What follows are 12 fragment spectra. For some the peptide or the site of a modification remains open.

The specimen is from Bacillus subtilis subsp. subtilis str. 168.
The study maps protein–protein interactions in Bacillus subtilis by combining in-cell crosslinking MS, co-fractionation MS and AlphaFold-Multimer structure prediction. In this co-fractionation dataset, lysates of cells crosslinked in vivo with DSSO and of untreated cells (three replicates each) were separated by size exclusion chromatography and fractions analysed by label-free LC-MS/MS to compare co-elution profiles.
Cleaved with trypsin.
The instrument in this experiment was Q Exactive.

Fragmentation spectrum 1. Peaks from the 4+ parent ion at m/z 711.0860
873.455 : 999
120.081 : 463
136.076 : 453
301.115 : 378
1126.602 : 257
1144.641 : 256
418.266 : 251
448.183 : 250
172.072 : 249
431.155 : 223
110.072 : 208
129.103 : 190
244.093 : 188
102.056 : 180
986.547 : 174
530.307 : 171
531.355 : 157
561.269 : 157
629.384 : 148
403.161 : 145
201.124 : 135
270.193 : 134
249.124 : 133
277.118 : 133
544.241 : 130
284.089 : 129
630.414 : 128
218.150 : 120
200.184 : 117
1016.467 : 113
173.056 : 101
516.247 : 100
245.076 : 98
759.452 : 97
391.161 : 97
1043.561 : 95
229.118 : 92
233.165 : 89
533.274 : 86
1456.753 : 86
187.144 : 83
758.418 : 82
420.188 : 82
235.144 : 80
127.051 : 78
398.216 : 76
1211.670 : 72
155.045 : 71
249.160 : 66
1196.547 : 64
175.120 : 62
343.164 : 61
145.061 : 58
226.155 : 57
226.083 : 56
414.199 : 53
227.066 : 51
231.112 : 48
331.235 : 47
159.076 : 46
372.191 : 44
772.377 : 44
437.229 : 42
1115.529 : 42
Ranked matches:
1. DGEEYIFHLIDTPGHVDFTYEVSR isolated at M+2 - 55%
Interpreted peaks: imm. F at 120.081, imm. Y at 136.076, imm. H at 110.072, imm. E at 102.056, b3-H2O at 284.089, y8 at 1016.467, b2 at 173.056, b2-H2O at 155.045, y1 at 175.120, a2 at 145.061, y9 at 1115.529

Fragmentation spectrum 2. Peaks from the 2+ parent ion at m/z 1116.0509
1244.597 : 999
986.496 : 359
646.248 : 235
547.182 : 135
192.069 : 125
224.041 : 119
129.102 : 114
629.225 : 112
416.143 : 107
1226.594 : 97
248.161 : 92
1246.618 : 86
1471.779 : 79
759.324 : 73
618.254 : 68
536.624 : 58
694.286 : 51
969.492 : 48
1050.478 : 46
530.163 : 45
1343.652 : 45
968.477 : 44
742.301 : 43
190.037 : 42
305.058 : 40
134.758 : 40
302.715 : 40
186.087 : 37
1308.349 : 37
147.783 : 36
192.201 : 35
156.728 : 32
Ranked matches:
1. NADDMVIKVPPGTVVTDDDTK isolated at M+1 - 99%
PTMs: none
Chemical formula: C94H156N24O36S
Bonds covered: 10 of 20
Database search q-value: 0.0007
Organism: Bacillus subtilis
Interpreted peaks: y12 at 1244.597, b9 at 986.496, b6 at 646.248, b5 at 547.182, y1-H2O at 129.102, b6-NH3 at 629.225, b4 at 416.143, y12-H2O at 1226.594, y2 at 248.161, y14 at 1471.779, b7 at 759.324, a6 at 618.254, y6 at 694.286, y10 at 1050.478, b5-NH3 at 530.163, y13 at 1343.652, b9-H2O at 968.477, b7-NH3 at 742.301, b2 at 186.087

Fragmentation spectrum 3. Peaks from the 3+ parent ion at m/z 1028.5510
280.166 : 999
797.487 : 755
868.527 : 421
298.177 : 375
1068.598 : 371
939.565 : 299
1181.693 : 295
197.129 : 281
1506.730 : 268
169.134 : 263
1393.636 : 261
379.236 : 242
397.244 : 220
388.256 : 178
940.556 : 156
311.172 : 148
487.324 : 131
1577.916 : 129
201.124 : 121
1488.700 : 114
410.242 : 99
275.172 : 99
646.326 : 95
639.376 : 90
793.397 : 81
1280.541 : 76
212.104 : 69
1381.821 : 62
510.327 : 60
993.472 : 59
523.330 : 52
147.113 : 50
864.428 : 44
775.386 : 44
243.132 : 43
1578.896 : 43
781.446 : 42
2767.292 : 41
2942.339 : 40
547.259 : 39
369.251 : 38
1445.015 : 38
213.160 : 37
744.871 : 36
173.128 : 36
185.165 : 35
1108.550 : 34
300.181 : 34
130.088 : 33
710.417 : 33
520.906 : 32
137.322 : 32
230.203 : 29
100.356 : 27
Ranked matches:
1. IGM(+15.99)TQVFAEN(+0.98)GDLIPVTVIEAAPNVVLQK - 95%
PTMs: oxidation on M3 and deamidation on N10
Chemical formula: C138H227N33O44S
Bonds covered: 18 of 28
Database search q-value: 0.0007
Organism: Bacillus subtilis
Interpreted peaks: int. PVT-H2O at 280.166, y7 at 797.487, y8 at 868.527, int. PVT at 298.177, y10 at 1068.598, y9 at 939.565, y11 at 1181.693, int. PV at 197.129, b14 at 1506.730, int. PV-CO at 169.134, b13 at 1393.636, int. PVTV at 397.244, y3 at 388.256, int. PNV at 311.172, y4 at 487.324, y15 at 1577.916, int. VT at 201.124, b14-H2O at 1488.700, int. PNVV at 410.242, y2 at 275.172, b6 at 646.326, int. PVTVIE at 639.376, b7 at 793.397, b12 at 1280.541, int. PN at 212.104, y13 at 1381.821, int. PVTVI at 510.327, b9 at 993.472, y1 at 147.113, b8 at 864.428, b7-H2O at 775.386, b5 at 547.259, int. VI at 213.160, int. VT-CO at 173.128, int. VI-CO at 185.165, y1-NH3 at 130.088

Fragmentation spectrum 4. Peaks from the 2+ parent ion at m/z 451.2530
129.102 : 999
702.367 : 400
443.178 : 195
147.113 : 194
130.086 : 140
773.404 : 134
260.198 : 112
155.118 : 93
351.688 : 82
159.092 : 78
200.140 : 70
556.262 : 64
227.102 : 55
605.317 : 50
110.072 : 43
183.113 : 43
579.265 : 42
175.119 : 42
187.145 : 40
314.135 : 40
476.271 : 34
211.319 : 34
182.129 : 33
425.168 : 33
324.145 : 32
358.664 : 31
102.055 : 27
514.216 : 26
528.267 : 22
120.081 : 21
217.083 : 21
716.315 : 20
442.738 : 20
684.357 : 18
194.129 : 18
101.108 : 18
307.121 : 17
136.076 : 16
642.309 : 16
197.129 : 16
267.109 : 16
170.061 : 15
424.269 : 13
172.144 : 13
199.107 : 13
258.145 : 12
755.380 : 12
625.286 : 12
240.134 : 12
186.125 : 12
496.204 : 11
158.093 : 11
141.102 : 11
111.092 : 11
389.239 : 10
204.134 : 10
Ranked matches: no peptide assigned

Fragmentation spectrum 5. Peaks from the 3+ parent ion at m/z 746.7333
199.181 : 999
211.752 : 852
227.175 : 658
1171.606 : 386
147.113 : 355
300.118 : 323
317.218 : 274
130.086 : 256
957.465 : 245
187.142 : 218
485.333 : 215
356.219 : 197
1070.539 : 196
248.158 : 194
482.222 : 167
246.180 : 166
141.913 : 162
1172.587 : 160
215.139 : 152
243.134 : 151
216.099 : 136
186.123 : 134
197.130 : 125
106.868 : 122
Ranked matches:
1. LLEIPSDVTVTLNDNN(-17.03)TVAVK - 15%
2. LLEIPSDVTVTLNDN(-17.03)NTVAVK - 15%
3. LLEIPSDVTVTLN(-17.03)DNNTVAVK - 10%
Same sequence; the site is what is uncertain.
Interpreted peaks for the leading candidate: a2 at 199.181, b2 at 227.175, y11 at 1171.606, y1 at 147.113, int. PSD at 300.118, y3 at 317.218, y1-NH3 at 130.086, y9 at 957.465, int. TL-CO at 187.142, b3 at 356.219, y10 at 1070.539, y2 at 246.180, int. TL at 215.139, int. LE at 243.134, int. TL-H2O at 197.130

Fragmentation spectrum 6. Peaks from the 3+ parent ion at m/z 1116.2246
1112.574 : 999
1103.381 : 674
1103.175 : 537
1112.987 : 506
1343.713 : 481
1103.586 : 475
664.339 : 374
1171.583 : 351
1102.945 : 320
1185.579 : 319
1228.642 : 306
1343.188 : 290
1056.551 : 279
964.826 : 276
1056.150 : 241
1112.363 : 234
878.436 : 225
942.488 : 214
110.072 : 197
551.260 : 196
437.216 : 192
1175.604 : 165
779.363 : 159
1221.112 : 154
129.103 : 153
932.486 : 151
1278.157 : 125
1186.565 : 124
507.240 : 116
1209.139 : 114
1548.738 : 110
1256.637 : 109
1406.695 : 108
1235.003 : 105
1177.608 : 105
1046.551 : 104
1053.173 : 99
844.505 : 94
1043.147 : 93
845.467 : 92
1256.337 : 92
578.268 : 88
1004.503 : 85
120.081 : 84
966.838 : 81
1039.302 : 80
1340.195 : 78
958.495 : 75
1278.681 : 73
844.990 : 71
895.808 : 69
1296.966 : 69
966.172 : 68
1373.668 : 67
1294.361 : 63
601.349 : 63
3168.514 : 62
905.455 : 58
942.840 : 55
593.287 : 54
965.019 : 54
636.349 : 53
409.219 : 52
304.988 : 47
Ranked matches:
1. FGSGWAWLVVNN(+0.98)GKLEITSTPNQDSPLTEGK - 40%
2. FGSGWAWLVVN(+0.98)NGKLEITSTPNQDSPLTEGK - 5%
Interpreted peaks for the leading candidate: b10 at 1103.586, y11 at 1185.579, y1-H2O at 129.103, y24++ at 1278.157, y26++ at 1406.695, b9 at 1004.503, imm. F at 120.081, y13 at 1373.668, y11++ at 593.287

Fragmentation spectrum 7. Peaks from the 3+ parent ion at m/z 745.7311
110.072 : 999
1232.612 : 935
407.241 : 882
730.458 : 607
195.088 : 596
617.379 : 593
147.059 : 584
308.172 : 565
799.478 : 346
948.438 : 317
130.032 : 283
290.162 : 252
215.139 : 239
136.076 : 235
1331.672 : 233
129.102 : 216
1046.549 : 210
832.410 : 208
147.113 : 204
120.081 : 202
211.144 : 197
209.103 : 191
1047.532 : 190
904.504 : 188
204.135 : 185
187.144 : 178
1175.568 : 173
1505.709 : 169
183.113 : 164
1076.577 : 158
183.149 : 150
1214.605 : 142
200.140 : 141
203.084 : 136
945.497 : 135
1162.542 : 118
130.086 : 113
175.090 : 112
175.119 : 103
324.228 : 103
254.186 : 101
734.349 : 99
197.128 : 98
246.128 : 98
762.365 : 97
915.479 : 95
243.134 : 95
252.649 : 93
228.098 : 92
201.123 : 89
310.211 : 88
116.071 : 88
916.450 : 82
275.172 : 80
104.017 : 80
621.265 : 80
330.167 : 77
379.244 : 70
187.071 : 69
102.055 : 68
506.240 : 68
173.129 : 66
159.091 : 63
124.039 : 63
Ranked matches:
1. HGIVPIIC[+71.0371]VGETLE[+14.0157]EREAGK - 10%
2. HGIVPIIC[+71.0371]VGETLEERE[+14.0157]AGK - 10%
3. HGIVPIIC[+71.0371]VGETLEE[+14.0157]REAGK - 10%
4. HGIVPIIC[+71.0371]VGETLEER[+14.0157]EAGK - 10%
Same sequence; the site is what is uncertain.
Interpreted peaks for the leading candidate: imm. H at 110.072, y11 at 1232.612, b4 at 407.241, b7 at 730.458, b2 at 195.088, b6 at 617.379, b3 at 308.172, b3-H2O at 290.162, int. TL at 215.139, y12 at 1331.672, y1-H2O at 129.102, y9 at 1046.549, y7 at 832.410, y1 at 147.113, int. PI at 211.144, b8 at 904.504, y2 at 204.135, int. TL-CO at 187.144, y10 at 1175.568, y13 at 1505.709, int. PI-CO at 183.149, y11-H2O at 1214.605, y8 at 945.497, y1-NH3 at 130.086, int. PII at 324.228, int. VP at 197.128, b5++ at 252.649, int. IVP at 310.211, y3 at 275.172, a4 at 379.244, int. GE at 187.071, imm. E at 102.055

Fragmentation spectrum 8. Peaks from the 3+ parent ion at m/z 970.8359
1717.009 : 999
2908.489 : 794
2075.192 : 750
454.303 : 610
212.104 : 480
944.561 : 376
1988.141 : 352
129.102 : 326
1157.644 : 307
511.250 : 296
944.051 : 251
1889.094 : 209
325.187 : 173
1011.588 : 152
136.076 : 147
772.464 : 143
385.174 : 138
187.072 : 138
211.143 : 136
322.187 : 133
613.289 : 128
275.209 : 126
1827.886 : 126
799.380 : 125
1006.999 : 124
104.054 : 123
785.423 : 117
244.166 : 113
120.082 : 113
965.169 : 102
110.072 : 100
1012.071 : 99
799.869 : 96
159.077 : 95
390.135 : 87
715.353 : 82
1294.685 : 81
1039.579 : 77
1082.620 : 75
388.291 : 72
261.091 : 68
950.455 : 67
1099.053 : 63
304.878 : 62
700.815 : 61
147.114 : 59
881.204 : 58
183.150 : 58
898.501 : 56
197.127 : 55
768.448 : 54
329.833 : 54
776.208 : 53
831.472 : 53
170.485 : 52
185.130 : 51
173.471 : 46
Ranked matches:
1. SGALRDM(+15.99)VQNHIMQMVALLAMEPPIK isolated at M+1 - 70%
2. SGALRDM(+15.99)VQNHIMQ(+0.98)MVALLAMEPPIK - 15%
Deamidation and a 13C precursor both add about 1 Da.
Organism: Bacillus subtilis
Interpreted peaks for the leading candidate: y4 at 454.303, y1-H2O at 129.102, y9 at 1011.588, b11++ at 613.289, b16 at 1827.886, b14++ at 799.380, imm. M at 104.054, y7 at 785.423, imm. H at 110.072, y10 at 1082.620, y1 at 147.114, y8 at 898.501

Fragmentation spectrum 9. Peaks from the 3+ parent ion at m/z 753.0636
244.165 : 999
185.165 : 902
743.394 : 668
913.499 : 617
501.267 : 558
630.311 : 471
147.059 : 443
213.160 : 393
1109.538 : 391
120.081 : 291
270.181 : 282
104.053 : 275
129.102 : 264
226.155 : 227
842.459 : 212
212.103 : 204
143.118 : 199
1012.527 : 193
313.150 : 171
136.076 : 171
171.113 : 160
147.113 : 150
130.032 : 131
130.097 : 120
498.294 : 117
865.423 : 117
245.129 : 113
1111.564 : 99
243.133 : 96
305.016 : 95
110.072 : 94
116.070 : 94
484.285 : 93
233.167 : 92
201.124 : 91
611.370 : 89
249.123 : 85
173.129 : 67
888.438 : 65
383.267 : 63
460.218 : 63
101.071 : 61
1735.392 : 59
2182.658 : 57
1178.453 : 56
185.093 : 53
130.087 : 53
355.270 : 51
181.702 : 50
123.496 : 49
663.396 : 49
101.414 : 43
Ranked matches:
1. VIGIDLGTTNSC[+71.0371]VAVLEGGE[+14.0157]PK - 40%
Interpreted peaks: y2 at 244.165, a2 at 185.165, y7 at 743.394, y9 at 913.499, y5 at 501.267, y6 at 630.311, b2 at 213.160, b3 at 270.181, y1-H2O at 129.102, y2-H2O at 226.155, y8 at 842.459, int. IG-CO at 143.118, int. IG at 171.113, y1 at 147.113, b5 at 498.294, int. LE at 243.133, b6 at 611.370, b4 at 383.267, y1-NH3 at 130.087, a4 at 355.270

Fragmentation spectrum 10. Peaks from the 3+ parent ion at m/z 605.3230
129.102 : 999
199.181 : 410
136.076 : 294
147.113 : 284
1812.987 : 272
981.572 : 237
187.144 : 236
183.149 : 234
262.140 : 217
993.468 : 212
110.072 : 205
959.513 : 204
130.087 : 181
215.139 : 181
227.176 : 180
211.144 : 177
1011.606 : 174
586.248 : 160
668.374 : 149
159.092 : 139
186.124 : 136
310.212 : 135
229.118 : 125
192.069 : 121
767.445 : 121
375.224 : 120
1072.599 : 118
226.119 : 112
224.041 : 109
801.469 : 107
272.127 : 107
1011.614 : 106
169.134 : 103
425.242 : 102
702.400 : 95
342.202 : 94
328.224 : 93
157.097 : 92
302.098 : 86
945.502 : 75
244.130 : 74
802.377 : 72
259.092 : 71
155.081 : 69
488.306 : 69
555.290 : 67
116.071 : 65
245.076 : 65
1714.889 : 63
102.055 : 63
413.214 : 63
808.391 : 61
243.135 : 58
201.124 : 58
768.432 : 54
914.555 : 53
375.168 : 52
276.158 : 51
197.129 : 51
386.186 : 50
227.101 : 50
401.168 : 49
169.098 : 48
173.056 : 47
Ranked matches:
1. VGDEVEIIGLQE(+14.02)ENKK - 20%
2. VGDEVEIIGLQEE(+14.02)NKK - 20%
Same sequence; the site is what is uncertain.
Interpreted peaks for the leading candidate: a2 at 129.102, y1 at 147.113, y8 at 959.513, y1-NH3 at 130.087, y9 at 1072.599, b3 at 272.127, int. VEI at 342.202, b2 at 157.097, int. GDE at 302.098, a3 at 244.130, y15 at 1714.889, imm. E at 102.055, b4 at 401.168

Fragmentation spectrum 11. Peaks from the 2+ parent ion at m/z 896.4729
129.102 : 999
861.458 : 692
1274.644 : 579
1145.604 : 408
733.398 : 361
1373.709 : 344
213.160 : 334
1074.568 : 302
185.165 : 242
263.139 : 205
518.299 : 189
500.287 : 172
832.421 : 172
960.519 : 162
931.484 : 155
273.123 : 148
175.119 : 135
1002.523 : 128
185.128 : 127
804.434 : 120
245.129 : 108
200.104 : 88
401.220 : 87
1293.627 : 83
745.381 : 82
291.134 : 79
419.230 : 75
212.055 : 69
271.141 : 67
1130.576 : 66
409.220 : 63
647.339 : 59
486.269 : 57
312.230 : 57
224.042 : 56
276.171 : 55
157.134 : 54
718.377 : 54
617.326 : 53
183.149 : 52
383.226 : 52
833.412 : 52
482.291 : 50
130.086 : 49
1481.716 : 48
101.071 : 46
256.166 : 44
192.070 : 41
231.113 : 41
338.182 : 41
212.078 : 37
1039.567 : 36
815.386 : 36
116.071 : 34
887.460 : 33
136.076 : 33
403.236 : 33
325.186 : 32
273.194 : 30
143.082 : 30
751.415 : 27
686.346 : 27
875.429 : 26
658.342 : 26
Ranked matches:
1. E(+14.02)FKVEANVGAPQVAYR - 90%
PTMs: methylation on E1
Chemical formula: C81H126N22O24
Bonds covered: 12 of 15
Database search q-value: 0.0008
Organism: Bacillus subtilis
Interpreted peaks: y8 at 861.458, y12 at 1274.644, y11 at 1145.604, y6 at 733.398, y13 at 1373.709, y10 at 1074.568, a2 at 263.139, b4 at 518.299, b4-H2O at 500.287, b7 at 832.421, y9 at 960.519, b8 at 931.484, b2-H2O at 273.123, y1 at 175.119, y7 at 804.434, b3-H2O at 401.220, b2 at 291.134, b3 at 419.230, int. NVG at 271.141, y3 at 409.220, b5 at 647.339, int. FK at 276.171, b6 at 718.377, imm. Q at 101.071, y2 at 338.182, b7-NH3 at 815.386, a1 at 116.071, p-H2O++ at 887.460, imm. Y at 136.076, int. PQV at 325.186, y14++ at 751.415

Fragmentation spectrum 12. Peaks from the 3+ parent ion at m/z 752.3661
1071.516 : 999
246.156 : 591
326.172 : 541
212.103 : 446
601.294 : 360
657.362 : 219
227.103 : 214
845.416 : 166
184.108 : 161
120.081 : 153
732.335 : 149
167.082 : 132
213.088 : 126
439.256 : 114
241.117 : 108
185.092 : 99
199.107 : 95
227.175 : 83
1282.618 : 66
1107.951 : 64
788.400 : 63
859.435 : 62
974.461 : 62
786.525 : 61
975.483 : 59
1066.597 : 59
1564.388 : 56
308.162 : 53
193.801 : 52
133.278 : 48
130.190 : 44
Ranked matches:
1. DPIIFAMANPNPEIMPE(+14.02)DAR - 60%
2. DPIIFAMANPNPEIMPED(+14.02)AR - 25%
Same sequence; the site is what is uncertain.
Organism: Bacillus subtilis
Interpreted peaks for the leading candidate: y9 at 1071.516, y2 at 246.156, b3 at 326.172, int. NP at 212.103, y5 at 601.294, b6 at 657.362, int. PE at 227.103, y7 at 845.416, int. NP-CO at 184.108, imm. F at 120.081, y6 at 732.335, b2 at 213.088, b4 at 439.256, int. PE(+14.02) at 241.117, a2 at 185.092, int. PE-CO at 199.107, int. II at 227.175, y11 at 1282.618, b7 at 788.400, b8 at 859.435, y8 at 974.461, b3-H2O at 308.162